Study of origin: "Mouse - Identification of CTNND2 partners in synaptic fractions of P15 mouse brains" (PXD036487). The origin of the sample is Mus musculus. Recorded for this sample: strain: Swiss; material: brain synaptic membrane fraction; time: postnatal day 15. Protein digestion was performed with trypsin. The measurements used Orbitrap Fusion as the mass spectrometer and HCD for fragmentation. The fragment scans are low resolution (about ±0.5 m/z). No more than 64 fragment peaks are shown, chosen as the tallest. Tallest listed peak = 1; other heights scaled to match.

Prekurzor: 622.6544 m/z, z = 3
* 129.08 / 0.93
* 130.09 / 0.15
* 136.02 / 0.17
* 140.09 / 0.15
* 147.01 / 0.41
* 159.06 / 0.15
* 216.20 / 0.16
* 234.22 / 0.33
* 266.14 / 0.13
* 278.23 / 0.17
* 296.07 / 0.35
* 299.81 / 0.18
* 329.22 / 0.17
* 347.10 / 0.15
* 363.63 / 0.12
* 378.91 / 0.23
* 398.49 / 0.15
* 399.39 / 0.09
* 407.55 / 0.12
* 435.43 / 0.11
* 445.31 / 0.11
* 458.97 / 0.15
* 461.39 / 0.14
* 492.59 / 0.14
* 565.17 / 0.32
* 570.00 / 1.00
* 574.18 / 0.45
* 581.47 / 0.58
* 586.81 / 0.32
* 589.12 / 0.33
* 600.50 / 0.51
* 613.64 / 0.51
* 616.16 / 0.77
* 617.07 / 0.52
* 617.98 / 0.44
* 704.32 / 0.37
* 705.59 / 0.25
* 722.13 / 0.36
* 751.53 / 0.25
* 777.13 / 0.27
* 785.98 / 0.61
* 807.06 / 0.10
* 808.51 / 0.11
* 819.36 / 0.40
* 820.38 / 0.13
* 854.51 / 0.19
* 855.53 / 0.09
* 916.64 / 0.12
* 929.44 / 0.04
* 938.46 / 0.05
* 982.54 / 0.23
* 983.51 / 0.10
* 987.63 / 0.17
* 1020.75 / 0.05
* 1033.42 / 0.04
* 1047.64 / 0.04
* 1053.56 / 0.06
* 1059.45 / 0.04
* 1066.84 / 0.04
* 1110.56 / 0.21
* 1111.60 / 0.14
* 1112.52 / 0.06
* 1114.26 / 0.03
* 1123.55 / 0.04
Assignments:
m/z 147.01: y1+
m/z 234.22: y2+
m/z 347.10: y3+
m/z 704.32: y7+
m/z 819.36: y8+
m/z 982.54: y9+
m/z 1053.56: y10+
m/z 1110.56: y11+
m/z 722.13: y14++
m/z 785.98: y15++
m/z 854.51: y16++
m/z 570.00: y16+++
m/z 159.06: b2+
m/z 296.07: b3+
m/z 378.91: b7++
m/z 1047.64: b10+
m/z 574.18: b17+++
m/z 129.08: y1-H2O+
m/z 329.22: y3-H2O+
m/z 751.53: b15-H2O++
m/z 136.02: immonium Y
m/z 820.38: y8+ isotope
m/z 983.51: y9+ isotope
m/z 1111.60: y11+ isotope
Best candidate: SAHKGFKGAYDAQGTLSK (confidence 0.99)
Modified residues: none | Molecular formula: C82H128N24O26 | Monoisotopic mass: 1864.9432 Da | Mass error: -1.0 ppm | Precursor neutral mass: 1864.941 Da